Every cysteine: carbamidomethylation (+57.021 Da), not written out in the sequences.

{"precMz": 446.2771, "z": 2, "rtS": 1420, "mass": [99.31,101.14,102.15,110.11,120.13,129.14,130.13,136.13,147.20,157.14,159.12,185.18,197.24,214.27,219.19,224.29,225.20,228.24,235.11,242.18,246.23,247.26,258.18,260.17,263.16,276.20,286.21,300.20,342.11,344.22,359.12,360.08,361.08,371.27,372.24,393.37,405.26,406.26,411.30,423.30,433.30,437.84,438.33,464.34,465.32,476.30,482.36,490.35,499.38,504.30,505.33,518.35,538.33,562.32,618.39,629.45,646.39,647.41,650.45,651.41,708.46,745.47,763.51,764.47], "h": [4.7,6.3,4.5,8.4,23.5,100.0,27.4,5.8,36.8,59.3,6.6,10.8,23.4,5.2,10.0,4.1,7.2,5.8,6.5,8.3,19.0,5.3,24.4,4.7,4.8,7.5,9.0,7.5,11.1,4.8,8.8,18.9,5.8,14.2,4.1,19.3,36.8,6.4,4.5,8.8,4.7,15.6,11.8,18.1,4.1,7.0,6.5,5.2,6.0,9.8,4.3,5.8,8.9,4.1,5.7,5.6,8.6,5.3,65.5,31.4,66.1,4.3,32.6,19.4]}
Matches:
1. KIWAFVK: 0.99
Precursor error: +2.1 ppm; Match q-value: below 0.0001; Observed mass: 890.540 Da; Order not shown by the fragments: none
Ions assigned:
| m/z | ion |
|---|---|
| 147.20 | y1 |
| 246.23 | y2 |
| 393.37 | y3 |
| 464.34 | y4 |
| 650.45 | y5 |
| 763.51 | y6 |
| 242.18 | b2 |
| 499.38 | b4 |
| 646.39 | b5 |
| 745.47 | b6 |
| 129.14 | y1-H2O |
| 228.24 | y2-H2O |
| 224.29 | b2-H2O |
| 225.20 | b2-NH3 |
| 411.30 | b3-NH3 |
| 482.36 | b4-NH3 |
| 629.45 | b5-NH3 |
| 101.14 | a1 |
| 214.27 | a2 |
| 618.39 | a5 |
| 120.13 | Imm-F |
| 159.12 | Imm-W |
| 465.32 | y4 13C |
| 651.41 | y5 13C |
| 764.47 | y6 13C |

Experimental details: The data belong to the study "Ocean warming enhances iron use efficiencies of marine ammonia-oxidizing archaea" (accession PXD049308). Species of origin: Nitrosopumilus maritimus SCM1. Sample details: strain: SCM1; material: whole cells; medium: trace metal clean medium with 1 mM ammonia. Digestion: trypsin. Data were collected on Orbitrap Fusion. Fragments were measured at unit resolution, so match them within 0.5 m/z.